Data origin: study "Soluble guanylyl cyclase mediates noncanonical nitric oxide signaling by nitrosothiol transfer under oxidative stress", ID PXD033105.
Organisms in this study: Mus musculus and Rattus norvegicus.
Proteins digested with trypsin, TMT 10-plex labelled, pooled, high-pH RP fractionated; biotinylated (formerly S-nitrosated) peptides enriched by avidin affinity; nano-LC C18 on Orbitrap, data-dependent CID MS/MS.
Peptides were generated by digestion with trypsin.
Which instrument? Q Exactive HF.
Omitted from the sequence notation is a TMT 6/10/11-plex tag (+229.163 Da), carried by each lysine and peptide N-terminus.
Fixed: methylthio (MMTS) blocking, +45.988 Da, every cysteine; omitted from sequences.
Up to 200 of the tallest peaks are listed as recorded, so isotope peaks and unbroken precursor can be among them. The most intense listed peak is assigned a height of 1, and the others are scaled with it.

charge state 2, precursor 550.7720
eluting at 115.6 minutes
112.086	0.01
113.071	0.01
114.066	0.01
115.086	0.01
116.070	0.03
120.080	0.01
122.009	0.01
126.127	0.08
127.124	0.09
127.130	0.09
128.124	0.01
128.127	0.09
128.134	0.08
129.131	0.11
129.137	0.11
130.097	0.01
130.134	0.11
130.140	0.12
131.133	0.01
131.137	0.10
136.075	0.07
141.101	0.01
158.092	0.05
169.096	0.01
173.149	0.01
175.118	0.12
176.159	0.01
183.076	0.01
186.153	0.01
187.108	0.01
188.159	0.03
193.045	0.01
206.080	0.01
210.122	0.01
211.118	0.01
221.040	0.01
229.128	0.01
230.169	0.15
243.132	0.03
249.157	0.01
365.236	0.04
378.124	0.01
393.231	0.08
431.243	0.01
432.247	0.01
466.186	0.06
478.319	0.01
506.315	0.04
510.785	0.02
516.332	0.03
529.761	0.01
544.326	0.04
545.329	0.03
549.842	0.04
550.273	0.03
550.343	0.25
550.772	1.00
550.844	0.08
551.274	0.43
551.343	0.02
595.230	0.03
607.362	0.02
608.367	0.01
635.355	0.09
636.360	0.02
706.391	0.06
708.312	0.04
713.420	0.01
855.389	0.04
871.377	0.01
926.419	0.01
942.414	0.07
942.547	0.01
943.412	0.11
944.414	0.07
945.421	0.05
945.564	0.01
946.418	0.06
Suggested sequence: YIEACAR 99%
PTMs: only the fixed ones; Formula: C44[13C]4H78N11[15N]O13S2; Calculated mass: 1099.5357 Da; Precursor mass error: -5.7 ppm; Backbone bonds with an ion: 6 of 6; Neutral mass: 1099.529 Da; Order not fixed by the main ion series: none
Peak identities: 550.77 parent++, 551.27 parent++ isotope, 230.17 cleaved tag, 175.12 y1, 130.14 reporter ion, 129.13 reporter ion, 130.13 reporter ion, 129.14 reporter ion, 131.14 reporter ion, 127.13 reporter ion, 128.13 reporter ion, 635.36 b3, 127.12 reporter ion, 126.13 reporter ion, 128.13 reporter ion, 393.23 b1, 136.08 imm. Y, 466.19 y4, 706.39 b4, 158.09 y1-NH3, 855.39 b5, 365.24 a1, 506.32 b2, 708.31 y6, 243.13 int IE, 595.23 y5, 636.36 b3 isotope, 607.36 a3, 478.32 a2, 926.42 b6, 112.09 imm. R-NH3, 229.13 y2-NH3, 378.12 y3-NH3, 608.37 a3 isotope, 193.05 int AC-CO, 131.13 reporter ion, 221.04 int AC, 128.12 reporter ion